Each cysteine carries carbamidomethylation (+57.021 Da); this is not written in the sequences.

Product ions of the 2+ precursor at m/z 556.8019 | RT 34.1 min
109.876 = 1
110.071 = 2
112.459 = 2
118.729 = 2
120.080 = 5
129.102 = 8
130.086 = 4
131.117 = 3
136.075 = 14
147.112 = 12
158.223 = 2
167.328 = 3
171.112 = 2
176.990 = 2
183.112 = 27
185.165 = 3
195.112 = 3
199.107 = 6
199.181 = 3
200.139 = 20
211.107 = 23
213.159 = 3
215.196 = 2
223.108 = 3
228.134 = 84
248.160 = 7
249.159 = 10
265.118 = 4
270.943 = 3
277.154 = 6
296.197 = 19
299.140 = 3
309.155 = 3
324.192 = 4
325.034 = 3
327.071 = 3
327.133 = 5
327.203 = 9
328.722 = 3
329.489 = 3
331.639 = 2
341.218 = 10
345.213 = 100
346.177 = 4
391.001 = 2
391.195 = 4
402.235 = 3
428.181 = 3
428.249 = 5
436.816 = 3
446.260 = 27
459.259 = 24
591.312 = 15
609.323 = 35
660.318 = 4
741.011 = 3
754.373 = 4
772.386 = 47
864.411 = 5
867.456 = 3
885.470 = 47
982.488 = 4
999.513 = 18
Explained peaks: 147.11 = y1 +K; 248.16 = y2 +T; 345.21 = y3 +P; 446.26 = y4 +T; 609.32 = y5 +Y; 772.39 = y6 +Y; 885.47 = y7 +L; 999.51 = y8 +N; 228.13 = b2 +LN; 341.22 = b3 +L; 129.10 = y1-H2O; 130.09 = y1-NH3; 327.20 = y3-H2O; 428.25 = y4-H2O; 591.31 = y5-H2O; 754.37 = y6-H2O; 867.46 = y7-H2O; 982.49 = y8-NH3; 211.11 = b2-NH3; 324.19 = b3-NH3; 200.14 = a2; 171.11 = int TP-CO; 199.11 = int TP; 249.16 = int LY-CO; 265.12 = int YT; 277.15 = int LY; 299.14 = int YY-CO; 327.13 = int YY; 391.20 = int NLY; 428.18 = int YYT; 136.08 = Y immonium
Putative IDs:
1) LNLYYTPTK, 0.99
Precursor mass error: -1.9 ppm | Matched intensity: 78% | Bond coverage: 8 of 8 | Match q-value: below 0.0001 | From protein: Patatin (Fjoh_2927, A5FFS8) | Position in protein: 256-264 | Precursor neutral mass: 1111.589 Da | Residues whose order the peaks leave open: none

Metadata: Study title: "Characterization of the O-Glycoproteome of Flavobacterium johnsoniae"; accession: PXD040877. Sampled organism(s): Flavobacterium johnsoniae UW101. Experimental condition: strain: UW101; extract: SDS-PAGE gel bands, trypsin digest. Digestion enzyme: trypsin. MS used: Orbitrap Fusion Lumos.